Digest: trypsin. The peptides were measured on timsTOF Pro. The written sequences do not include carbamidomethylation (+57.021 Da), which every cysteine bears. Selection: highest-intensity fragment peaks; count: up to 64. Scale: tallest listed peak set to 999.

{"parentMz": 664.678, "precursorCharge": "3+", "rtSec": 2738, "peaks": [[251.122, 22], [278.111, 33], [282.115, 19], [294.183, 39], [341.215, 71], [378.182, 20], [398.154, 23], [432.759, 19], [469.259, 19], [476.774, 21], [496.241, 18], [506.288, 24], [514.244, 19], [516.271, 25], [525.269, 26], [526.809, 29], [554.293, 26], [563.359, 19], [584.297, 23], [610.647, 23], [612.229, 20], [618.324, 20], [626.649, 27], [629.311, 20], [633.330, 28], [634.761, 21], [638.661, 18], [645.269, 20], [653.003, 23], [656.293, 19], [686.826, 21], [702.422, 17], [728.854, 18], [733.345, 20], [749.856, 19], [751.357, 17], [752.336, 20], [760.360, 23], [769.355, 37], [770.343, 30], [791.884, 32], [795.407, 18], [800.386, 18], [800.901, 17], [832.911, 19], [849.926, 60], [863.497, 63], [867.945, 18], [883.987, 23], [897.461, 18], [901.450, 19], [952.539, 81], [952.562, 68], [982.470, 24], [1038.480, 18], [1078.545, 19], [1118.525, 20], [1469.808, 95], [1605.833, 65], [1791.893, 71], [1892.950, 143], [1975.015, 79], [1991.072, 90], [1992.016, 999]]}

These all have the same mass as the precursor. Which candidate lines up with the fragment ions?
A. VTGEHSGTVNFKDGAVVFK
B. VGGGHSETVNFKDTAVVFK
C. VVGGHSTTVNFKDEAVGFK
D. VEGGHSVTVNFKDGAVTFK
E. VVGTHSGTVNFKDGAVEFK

Best fit: A

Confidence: confident, 99%
Annotation: prec+ 1992.02, y18+ 1892.95, y17+ 1791.89, y15+ 1605.83, y8+ 863.50, b17++ 849.93, y2+ 294.18, b8+ 769.36, b16-NH3++ 791.88, y10-NH3++ 554.29, b10+ 982.47, b13++ 686.83, b12++ 629.31, y5+ 563.36, y16++ 867.95, b16++ 800.39